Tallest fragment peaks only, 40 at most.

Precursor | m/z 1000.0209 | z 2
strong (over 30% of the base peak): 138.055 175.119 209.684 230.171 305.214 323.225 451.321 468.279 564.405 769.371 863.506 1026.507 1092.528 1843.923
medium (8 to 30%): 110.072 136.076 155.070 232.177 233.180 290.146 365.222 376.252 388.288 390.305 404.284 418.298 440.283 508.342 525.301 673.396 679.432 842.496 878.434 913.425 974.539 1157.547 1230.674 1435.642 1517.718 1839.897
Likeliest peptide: (+304.21)-YGEDSGLMYDLK(+304.21)
Confidence in the match: confident
Mods: a TMTpro tag on the N-terminus and a TMTpro tag on K12
Monoisotopic mass: 1998.0265 Da
Mass error: +0.4 ppm
Backbone bonds with an ion: 9 of 11
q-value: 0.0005
Neutral mass: 1998.027 Da
Order not shown by the fragments: E3-D4, S5-G6
Marked peaks:
| m/z | ion |
|---|---|
| 136.076 | imm. Y |
| 305.214 | cleaved tag |
| 440.283 | a1 |
| 451.321 | y1 |
| 468.279 | b1 |
| 525.301 | b2 |
| 564.405 | y2 |
| 679.432 | y3 |
| 769.371 | b4 |
| 842.496 | y4 |
| 913.425 | b6 |
| 1026.507 | b7 |
| 1157.547 | b8 |
| 1230.674 | y8 |
| 1435.642 | b10 |

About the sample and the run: Species of origin: Homo sapiens. Proteolysis was carried out with trypsin. Mass spectrometer: Q Exactive HF-X. These are deconvoluted peaks, so an ion of higher charge, the precursor included, can appear at its 1+ m/z.